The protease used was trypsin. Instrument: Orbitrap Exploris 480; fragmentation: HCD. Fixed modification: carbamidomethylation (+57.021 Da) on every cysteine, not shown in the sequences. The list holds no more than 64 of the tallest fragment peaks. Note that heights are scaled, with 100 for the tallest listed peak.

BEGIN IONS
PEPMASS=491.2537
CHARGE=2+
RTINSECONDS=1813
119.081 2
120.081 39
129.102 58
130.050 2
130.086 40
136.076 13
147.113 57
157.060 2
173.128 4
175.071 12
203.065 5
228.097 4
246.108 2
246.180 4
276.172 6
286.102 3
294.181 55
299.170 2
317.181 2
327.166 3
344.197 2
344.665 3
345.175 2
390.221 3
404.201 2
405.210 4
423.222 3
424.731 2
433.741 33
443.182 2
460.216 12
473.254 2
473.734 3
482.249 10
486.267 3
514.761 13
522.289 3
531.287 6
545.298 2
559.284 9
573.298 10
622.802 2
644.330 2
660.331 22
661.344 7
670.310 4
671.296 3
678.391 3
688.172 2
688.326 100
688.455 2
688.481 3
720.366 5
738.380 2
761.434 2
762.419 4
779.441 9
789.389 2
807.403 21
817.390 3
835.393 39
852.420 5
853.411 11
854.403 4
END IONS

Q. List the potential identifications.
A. DSTRVEFK 0.99

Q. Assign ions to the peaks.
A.
Imm-F 120.08
y1-H2O+ 129.10
y1-NH3+ 130.09
y1+ 147.11
a2+ 175.07
b2+ 203.07
y2-H2O+ 276.17
b3-H2O+ 286.10
y2+ 294.18
b6++ 344.67
y6++ 390.22
y3-H2O+ 405.21
y3+ 423.22
y7-H2O++ 424.73
y7++ 433.74
b4-NH3+ 443.18
b4+ 460.22
prec-H2O++ 482.25
internal TRVE 486.27
y4+ 522.29
a5+ 531.29
b5+ 559.28
a6+ 660.33
b6-H2O+ 670.31
b6-NH3+ 671.30
y5+ 678.39
b6+ 688.33
y6-H2O+ 761.43
y6-NH3+ 762.42
y6+ 779.44
a7+ 807.40
b7-H2O+ 817.39
b7+ 835.39

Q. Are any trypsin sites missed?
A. 1: after R4.